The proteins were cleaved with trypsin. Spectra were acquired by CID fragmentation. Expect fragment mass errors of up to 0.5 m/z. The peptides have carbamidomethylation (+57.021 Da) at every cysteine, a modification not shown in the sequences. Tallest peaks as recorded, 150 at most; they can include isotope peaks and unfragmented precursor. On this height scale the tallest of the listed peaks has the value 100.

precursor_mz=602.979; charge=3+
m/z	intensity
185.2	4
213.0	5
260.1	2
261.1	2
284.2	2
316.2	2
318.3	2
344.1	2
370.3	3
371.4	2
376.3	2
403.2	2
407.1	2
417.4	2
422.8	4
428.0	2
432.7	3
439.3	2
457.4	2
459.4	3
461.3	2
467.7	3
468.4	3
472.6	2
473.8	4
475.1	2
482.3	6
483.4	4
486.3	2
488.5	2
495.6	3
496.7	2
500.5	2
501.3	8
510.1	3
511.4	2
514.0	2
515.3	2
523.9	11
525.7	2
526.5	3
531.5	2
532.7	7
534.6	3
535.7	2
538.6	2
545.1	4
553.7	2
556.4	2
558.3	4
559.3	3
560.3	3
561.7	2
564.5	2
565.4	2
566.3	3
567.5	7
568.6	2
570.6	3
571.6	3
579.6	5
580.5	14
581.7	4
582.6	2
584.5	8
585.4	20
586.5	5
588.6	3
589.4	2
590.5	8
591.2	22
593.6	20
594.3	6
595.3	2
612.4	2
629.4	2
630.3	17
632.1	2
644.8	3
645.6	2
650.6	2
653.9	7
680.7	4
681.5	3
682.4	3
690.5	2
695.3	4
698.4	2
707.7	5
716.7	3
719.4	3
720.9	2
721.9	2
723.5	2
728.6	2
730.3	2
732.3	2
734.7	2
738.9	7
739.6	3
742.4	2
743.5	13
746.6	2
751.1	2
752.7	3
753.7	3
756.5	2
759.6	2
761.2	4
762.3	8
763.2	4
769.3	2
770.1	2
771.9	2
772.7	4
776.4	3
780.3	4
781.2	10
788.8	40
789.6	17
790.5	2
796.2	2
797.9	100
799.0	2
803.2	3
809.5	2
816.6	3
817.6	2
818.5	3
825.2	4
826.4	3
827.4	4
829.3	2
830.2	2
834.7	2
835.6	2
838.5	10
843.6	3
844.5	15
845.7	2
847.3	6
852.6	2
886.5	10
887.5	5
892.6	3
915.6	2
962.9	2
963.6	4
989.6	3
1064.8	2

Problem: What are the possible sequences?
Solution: LVANDK[Label:13C(6)15N(2)]NEATLEMTNK[Label:13C(6)15N(2)] (prob. 0.99)

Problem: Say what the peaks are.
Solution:
* 501.3 = y4
* 523.9 = b10-H2O++
* 630.3 = y5
* 743.5 = y6
* 762.3 = y13++
* 788.8 = y14-H2O++
* 797.9 = y14++
* 838.5 = y15-H2O++
* 844.5 = y7
* 845.7 = y7 isotope
* 892.6 = b8
* 963.6 = b9